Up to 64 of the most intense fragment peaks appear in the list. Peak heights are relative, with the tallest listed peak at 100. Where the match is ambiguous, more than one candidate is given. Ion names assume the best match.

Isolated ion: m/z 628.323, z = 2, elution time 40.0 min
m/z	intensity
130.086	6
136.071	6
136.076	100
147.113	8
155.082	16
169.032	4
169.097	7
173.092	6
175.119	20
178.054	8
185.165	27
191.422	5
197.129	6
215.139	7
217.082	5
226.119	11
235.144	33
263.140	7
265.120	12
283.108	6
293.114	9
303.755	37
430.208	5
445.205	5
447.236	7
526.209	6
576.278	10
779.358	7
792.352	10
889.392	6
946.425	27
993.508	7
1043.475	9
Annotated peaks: 147.11 is y1 +K; 447.24 is y3 +WN; 576.28 is y4 +E; 792.35 is y6 +SE; 889.39 is y7 +P; 445.21 is y7 2+; 946.43 is y8 +G; 1043.48 is y9 +P; 130.09 is y1-NH3; 430.21 is y3-NH3; 185.17 is a2
Sequence: VLPGPSEEWNK
ID confidence: near certain
Mods: none
Formula: C57H86N14O18
Cleavages seen: 7 of 10
Precursor neutral mass: 1254.631 Da

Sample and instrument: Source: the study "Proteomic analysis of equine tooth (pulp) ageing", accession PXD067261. The sample is from Equus caballus. Sample details: material: dental pulp of cheek tooth; extract: guanidine hydrochloride extract. The protease used was trypsin. Acquisition instrument: Q Exactive HF.